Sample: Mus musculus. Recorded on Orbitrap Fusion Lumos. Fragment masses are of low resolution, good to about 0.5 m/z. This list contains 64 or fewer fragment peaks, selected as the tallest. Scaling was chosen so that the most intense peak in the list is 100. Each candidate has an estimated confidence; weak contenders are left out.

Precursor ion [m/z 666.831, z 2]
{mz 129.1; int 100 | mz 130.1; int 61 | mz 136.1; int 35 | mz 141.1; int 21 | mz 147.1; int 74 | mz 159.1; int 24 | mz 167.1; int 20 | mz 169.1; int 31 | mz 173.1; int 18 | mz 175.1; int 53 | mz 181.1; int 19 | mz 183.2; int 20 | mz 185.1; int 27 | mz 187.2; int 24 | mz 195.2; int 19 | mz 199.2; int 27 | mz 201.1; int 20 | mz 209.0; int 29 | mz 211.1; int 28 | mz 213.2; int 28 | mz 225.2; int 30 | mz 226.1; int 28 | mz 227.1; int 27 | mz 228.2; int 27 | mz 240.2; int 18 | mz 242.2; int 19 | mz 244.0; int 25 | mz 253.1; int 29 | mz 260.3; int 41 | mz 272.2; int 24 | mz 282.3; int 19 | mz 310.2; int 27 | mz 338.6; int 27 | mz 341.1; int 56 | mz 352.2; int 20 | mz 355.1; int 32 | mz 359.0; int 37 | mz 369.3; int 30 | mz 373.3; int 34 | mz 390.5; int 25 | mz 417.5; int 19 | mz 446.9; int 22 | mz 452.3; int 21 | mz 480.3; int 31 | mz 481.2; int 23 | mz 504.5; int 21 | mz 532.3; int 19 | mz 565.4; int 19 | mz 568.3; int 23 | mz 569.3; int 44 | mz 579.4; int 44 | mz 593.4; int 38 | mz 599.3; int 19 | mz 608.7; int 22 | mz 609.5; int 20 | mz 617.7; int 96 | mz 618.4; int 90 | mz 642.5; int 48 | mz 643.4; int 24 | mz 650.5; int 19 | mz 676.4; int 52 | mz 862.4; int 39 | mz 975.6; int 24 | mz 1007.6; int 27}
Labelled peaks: 129.1: y1-H2O+ | 147.1: y1+ | 211.1: b2-NH3+ | 228.2: b2+ | 242.2: y2-H2O+ | 260.3: y2+ | 373.3: y3+ | 446.9: y8-H3PO4++ | 452.3: a4+ | 480.3: b4+ | 504.5: y9-H3PO4++ | 565.4: a5+ | 568.3: y10-H3PO4++ | 593.4: b5+ | 617.7: prec-H3PO4++ | 642.5: y6-H3PO4+ | 643.4: y6-H3PO4+ isotope | 862.4: b8-H3PO4+ | 975.6: b9-H3PO4+ | 1007.6: y9-H3PO4+
Sequence: VQDHIAS[Phospho]ELLK (prob. 99%)
PTMs: phosphorylation on S7; Molecular formula: C55H94N15O21P; Protein's organism: Mus musculus; Measured neutral mass: 1331.647 Da